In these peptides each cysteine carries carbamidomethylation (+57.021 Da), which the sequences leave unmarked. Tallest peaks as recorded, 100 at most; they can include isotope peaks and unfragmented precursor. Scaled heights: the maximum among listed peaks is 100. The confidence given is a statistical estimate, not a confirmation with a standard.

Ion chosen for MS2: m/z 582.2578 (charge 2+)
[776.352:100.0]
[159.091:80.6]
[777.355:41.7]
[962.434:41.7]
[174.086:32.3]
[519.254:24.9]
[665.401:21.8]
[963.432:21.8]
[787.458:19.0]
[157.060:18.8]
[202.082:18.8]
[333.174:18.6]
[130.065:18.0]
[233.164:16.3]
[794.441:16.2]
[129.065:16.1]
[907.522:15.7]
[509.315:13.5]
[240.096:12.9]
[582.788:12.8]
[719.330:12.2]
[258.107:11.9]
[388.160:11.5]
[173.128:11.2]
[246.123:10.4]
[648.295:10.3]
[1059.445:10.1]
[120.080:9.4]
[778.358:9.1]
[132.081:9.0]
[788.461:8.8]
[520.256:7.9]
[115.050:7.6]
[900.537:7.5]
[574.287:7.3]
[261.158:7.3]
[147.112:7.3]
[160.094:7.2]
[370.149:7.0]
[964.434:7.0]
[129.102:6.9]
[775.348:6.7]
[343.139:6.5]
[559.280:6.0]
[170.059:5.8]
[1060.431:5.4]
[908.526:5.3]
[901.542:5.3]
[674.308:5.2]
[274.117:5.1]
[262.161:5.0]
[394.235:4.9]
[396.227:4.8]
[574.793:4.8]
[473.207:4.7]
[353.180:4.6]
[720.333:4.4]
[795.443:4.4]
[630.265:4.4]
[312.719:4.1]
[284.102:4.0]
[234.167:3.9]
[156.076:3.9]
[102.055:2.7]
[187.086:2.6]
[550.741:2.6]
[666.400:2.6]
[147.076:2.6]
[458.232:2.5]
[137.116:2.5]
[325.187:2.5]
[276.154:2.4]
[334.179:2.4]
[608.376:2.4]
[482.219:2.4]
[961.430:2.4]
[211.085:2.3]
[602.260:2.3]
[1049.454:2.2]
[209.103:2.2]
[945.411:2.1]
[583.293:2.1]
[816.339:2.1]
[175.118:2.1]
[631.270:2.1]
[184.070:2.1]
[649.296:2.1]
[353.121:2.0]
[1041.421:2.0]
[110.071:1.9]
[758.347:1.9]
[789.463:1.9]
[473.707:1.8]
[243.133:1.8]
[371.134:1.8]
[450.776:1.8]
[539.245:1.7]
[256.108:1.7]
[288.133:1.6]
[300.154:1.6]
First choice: NSWGAQ(+0.98)WGEK
ID confidence: 99%
Elemental formula: C52H70N14O17
Monoisotopic mass: 1162.5043 Da
Precursor mass error: -2.8 ppm
Share of listed intensity explained: 58%
Bonds covered: 9 of 9
Source protein: Cathepsin W (CTSW, P56202)
Taxon: Homo sapiens
Precursor neutral mass: 1162.501 Da
Stretches of unproven order: none
What each peak is: 147.112: y_1; 276.154: y_2; 333.174: y_3; 519.254: y_4; 648.295: y_5; 719.330: y_6; 776.352: y_7; 962.434: y_8; 1049.454: y_9; 202.082: b_2; 388.160: b_3; 129.102: y_1-H2O; 758.347: y_7-H2O; 945.411: y_8-NH3; 473.207: y_8-NH3++; 184.070: b_2-H2O; 370.149: b_3-H2O; 371.134: b_3-NH3; 174.086: a_2; 129.065: int GA; 246.123: int SW-CO; 256.108: int SW-H2O; 258.107: int GAQ(+0.98); 274.117: int SW; 102.055: imm. E; 159.091: imm. W; 160.094: imm. W 13C; 334.179: y_3 13C; 473.707: y_8-NH3++ 13C; 520.256: y_4 13C; 649.296: y_5 13C; 720.333: y_6 13C; 777.355: y_7 13C; 778.358: y_7 13C2; 963.432: y_8 13C; 964.434: y_8 13C2

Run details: The sample was prepared from Homo sapiens. Recorded for this sample: extract: whole proteome; method: triplex SILAC (light/medium/heavy), basic reversed-phase fractionation, Q Exactive; silac mix: light lenalidomide 1 uM, medium lenalidomide 10 uM, heavy DMSO; fraction: 17. The protein sample was treated with trypsin for digestion. For these spectra the fragmentation method was HCD.